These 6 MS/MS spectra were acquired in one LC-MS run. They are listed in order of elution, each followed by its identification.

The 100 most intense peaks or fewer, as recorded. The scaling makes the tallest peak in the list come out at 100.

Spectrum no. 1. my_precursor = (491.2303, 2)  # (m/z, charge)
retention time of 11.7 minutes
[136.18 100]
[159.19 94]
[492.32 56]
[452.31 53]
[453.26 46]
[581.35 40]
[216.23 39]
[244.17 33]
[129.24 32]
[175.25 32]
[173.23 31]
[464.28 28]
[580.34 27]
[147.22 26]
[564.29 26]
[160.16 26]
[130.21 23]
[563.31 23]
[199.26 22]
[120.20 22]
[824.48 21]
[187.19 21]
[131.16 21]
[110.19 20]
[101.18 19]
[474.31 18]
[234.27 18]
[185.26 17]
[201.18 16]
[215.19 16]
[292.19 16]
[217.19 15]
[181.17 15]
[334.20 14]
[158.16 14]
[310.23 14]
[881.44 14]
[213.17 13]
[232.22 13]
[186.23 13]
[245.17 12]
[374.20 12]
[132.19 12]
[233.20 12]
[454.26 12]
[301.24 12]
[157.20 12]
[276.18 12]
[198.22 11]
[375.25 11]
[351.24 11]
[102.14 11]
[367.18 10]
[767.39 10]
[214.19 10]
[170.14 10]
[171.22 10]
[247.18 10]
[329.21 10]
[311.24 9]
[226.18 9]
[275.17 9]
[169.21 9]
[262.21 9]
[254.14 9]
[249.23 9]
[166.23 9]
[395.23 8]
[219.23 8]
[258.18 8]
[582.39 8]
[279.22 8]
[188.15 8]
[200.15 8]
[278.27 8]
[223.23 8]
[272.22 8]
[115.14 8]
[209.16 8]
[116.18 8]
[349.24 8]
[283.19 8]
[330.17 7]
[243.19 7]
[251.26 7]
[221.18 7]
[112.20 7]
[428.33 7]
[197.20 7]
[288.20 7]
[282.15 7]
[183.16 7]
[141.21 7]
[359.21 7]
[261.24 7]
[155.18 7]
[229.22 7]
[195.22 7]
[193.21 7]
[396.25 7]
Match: TGGWQGYGR
Conf.: almost certain, 99%
Elemental formula: C43H60N14O13
Matched intensity: 22%
Cleavages seen: 6 of 8
Peak assignments:
- Imm-Y, 136.18
- b2-H2O, 141.21
- y1-H2O, 157.20
- y1-NH3, 158.16
- y1, 175.25
- b3-H2O, 198.22
- y2-NH3, 215.19
- b3, 216.23
- y2, 232.22
- y3, 395.23
- y4, 452.31
- y5-NH3, 563.31
- y5, 580.34

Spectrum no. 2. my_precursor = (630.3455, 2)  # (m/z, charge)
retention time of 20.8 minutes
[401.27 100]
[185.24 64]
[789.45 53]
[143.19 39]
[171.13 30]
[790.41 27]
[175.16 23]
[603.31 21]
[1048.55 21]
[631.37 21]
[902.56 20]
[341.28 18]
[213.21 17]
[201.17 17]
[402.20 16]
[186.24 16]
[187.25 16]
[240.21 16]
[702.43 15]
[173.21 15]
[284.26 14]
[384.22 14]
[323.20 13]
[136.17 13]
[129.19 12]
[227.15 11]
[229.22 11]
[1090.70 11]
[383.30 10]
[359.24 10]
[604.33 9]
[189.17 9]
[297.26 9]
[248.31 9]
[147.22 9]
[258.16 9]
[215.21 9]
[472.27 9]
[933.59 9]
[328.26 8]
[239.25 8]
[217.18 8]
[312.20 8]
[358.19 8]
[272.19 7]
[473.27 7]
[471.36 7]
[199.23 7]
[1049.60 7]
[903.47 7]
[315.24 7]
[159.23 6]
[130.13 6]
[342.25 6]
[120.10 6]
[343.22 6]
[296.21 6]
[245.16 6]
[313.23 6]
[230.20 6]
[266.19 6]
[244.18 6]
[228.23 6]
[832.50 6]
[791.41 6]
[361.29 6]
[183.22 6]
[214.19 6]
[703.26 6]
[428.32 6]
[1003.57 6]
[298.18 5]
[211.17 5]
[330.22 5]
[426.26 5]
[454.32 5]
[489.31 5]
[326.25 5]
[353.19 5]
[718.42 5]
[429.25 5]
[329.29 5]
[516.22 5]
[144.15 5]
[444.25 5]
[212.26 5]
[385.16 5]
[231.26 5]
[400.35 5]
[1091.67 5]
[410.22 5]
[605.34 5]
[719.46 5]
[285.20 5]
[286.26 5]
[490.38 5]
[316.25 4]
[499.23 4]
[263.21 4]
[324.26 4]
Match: VIDTLNDQLTK
Conf.: highly likely, 90%
Elemental formula: C54H94N14O20
Matched intensity: 23%
Cleavages seen: 7 of 10
Peak assignments:
- y1-H2O, 129.19
- y1, 147.22
- a2, 185.24
- b2, 213.21
- y2, 248.31
- b3, 328.26
- y3, 361.29
- a4, 401.27
- y4-H2O, 471.36
- y4-NH3, 472.27
- y4, 489.31
- y6, 718.42

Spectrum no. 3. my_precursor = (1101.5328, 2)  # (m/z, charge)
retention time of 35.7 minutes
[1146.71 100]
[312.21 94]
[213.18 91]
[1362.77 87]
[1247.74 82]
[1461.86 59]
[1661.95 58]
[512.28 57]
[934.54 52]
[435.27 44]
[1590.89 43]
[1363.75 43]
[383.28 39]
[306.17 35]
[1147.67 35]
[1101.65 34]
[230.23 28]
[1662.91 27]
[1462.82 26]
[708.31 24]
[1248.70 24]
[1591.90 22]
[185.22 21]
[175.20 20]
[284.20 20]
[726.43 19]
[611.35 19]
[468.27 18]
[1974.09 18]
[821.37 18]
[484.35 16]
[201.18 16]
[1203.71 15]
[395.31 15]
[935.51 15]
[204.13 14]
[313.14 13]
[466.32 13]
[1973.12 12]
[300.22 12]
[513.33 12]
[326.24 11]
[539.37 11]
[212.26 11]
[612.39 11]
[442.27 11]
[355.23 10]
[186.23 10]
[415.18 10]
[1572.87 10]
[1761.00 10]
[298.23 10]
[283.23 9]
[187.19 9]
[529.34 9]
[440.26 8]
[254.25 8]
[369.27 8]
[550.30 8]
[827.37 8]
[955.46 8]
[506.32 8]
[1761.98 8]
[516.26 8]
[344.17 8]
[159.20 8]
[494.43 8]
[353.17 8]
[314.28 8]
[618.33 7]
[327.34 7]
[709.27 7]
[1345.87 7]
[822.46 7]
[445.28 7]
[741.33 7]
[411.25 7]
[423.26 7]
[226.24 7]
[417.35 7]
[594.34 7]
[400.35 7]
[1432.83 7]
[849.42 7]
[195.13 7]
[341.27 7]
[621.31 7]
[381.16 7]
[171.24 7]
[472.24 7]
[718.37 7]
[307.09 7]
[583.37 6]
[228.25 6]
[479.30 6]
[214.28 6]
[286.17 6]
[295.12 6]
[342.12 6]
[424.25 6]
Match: TKPDVAEVDTPDILSADEMR
Conf.: almost certain, 99%
Elemental formula: C92H152N24O36S
Matched intensity: 57%
Cleavages seen: 16 of 19
Peak assignments:
- y1, 175.20
- b2-H2O, 212.26
- b2-NH3, 213.18
- b2, 230.23
- y2, 306.17
- y3-H2O, 417.35
- y3, 435.27
- b4, 442.27
- y4, 550.30
- b6-H2O, 594.34
- y5, 621.31
- y6, 708.31
- y6 isotope, 709.27
- b7, 741.33
- y7, 821.37
- y8, 934.54
- y8 isotope, 935.51
- b9, 955.46
- y10, 1146.71
- y10 isotope, 1147.67
- y11, 1247.74
- y11 isotope, 1248.70
- y12-NH3, 1345.87
- y12, 1362.77
- y12 isotope, 1363.75
- y13, 1461.86
- y13 isotope, 1462.82
- y14-H2O, 1572.87
- y14, 1590.89
- y14 isotope, 1591.90
- y15, 1661.95
- y15 isotope, 1662.91
- y16, 1761.00
- y16 isotope, 1761.98
- y18, 1973.12
- y18 isotope, 1974.09

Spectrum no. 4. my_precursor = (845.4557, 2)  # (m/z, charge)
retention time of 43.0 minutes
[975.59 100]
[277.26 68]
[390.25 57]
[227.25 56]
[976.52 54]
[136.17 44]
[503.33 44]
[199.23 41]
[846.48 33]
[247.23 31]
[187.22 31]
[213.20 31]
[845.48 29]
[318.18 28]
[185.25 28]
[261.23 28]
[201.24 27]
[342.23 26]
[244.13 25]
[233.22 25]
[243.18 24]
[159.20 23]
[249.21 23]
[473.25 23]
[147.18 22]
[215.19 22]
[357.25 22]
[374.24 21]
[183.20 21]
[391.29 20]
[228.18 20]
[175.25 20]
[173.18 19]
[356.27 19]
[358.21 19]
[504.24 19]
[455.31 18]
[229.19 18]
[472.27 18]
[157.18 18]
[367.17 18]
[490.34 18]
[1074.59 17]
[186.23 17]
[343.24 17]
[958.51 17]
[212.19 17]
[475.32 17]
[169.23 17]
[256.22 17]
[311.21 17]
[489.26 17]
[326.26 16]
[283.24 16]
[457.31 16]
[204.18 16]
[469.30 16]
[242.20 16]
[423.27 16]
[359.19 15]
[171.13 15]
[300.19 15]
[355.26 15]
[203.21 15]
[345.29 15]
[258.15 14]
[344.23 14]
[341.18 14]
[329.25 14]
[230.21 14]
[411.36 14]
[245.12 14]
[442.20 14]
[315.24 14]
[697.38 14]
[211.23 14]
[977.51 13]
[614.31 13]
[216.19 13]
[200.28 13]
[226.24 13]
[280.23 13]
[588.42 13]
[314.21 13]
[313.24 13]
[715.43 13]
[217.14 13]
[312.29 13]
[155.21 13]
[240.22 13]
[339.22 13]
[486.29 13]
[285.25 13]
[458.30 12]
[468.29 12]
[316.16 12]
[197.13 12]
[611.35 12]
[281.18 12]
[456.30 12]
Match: LLFELVPGTTEQTNK
Conf.: almost certain, 99%
Elemental formula: C76H124N18O25
Matched intensity: 28%
Cleavages seen: 8 of 14
Peak assignments:
- y1, 147.18
- a2, 199.23
- b2, 227.25
- y2-H2O, 243.18
- y2, 261.23
- y3-NH3, 345.29
- b3-H2O, 356.27
- b3, 374.24
- y4-H2O, 472.27
- y4-NH3, 473.25
- a4, 475.32
- y4, 490.34
- b4, 503.33
- b4 isotope, 504.24
- a5, 588.42
- b6, 715.43
- y9-NH3, 958.51
- y9, 975.59
- y9 isotope, 976.52
- y10, 1074.59

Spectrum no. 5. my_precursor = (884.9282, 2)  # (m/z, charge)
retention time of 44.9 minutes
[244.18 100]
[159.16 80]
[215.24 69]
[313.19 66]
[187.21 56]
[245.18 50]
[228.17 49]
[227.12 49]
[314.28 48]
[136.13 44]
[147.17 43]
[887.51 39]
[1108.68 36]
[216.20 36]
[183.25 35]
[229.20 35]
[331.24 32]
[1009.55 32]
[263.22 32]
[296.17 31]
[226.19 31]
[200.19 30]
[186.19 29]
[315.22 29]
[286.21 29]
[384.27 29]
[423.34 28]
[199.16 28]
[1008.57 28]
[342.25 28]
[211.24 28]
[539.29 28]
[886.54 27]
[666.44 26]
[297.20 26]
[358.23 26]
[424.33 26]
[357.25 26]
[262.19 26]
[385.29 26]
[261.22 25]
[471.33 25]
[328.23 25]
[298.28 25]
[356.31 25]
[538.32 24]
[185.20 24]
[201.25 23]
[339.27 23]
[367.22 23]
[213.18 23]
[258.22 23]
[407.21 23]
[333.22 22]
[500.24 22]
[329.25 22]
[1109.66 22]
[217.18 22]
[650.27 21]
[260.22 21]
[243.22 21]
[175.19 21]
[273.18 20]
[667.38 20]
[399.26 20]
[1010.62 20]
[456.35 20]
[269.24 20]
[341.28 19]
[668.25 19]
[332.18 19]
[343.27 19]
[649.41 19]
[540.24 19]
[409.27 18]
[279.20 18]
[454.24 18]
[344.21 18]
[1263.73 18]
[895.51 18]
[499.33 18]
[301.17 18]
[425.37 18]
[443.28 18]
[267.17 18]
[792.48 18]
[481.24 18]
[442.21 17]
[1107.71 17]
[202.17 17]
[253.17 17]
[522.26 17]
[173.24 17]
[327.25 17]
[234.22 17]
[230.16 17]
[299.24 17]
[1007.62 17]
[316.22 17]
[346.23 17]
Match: DQSANFVNNIQDYIK
Conf.: almost certain, 99%
Elemental formula: C77H117N21O27
Matched intensity: 21%
Cleavages seen: 8 of 14
Peak assignments:
- Imm-Y, 136.13
- y1, 147.17
- b2-H2O, 226.19
- b2-NH3, 227.12
- y2-NH3, 243.22
- b2, 244.18
- y2, 260.22
- b3-H2O, 313.19
- b3, 331.24
- b4-H2O, 384.27
- y3, 423.34
- b5-NH3, 499.33
- y4, 538.32
- y5-NH3, 649.41
- y5, 666.44
- y8, 1007.62

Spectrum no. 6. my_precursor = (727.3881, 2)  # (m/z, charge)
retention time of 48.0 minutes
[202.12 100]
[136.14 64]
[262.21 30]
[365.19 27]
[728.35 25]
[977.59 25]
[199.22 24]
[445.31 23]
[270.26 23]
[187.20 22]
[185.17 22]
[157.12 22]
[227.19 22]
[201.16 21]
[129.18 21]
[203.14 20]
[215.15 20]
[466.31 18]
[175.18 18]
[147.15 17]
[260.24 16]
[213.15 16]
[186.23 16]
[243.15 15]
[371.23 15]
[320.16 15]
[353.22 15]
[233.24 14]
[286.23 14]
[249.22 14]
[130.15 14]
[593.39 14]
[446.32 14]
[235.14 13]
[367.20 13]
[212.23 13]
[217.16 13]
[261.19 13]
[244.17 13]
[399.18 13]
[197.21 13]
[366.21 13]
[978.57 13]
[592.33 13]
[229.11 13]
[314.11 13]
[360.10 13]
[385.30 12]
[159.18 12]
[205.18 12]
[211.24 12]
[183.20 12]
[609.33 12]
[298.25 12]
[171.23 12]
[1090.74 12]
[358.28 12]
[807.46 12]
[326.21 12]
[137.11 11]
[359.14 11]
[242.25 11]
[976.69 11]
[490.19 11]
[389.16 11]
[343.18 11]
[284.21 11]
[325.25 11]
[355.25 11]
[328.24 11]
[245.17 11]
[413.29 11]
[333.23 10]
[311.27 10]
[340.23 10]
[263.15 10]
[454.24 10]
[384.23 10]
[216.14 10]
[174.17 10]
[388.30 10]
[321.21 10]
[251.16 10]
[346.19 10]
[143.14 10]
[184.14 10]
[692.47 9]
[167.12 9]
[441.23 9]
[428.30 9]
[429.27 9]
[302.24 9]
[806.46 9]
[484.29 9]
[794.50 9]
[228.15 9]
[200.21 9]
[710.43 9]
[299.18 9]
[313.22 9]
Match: SNYLGLDVFGQLK
Conf.: almost certain, 99%
Elemental formula: C67H104N16O20
Matched intensity: 26%
Cleavages seen: 9 of 12
Peak assignments:
- y1-H2O, 129.18
- Imm-Y, 136.14
- y1, 147.15
- a2, 174.17
- b2-NH3, 185.17
- b2, 202.12
- y2-H2O, 242.25
- y2-NH3, 243.15
- y2, 260.24
- b3, 365.19
- y3-NH3, 371.23
- y3, 388.30
- y4-NH3, 428.30
- y4, 445.31
- y5, 592.33
- y7, 806.46
- y9, 976.69

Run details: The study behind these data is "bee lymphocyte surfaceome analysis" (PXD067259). The origin of the sample is Apis mellifera. Sample details: material: hemocytes; extract: cell-surface tryptic shaving peptides. The proteins underwent trypsin digestion. Fragmentation: HCD; instrument: Orbitrap Exploris 240. Low-resolution MS/MS; allow 0.5 m/z on fragment masses.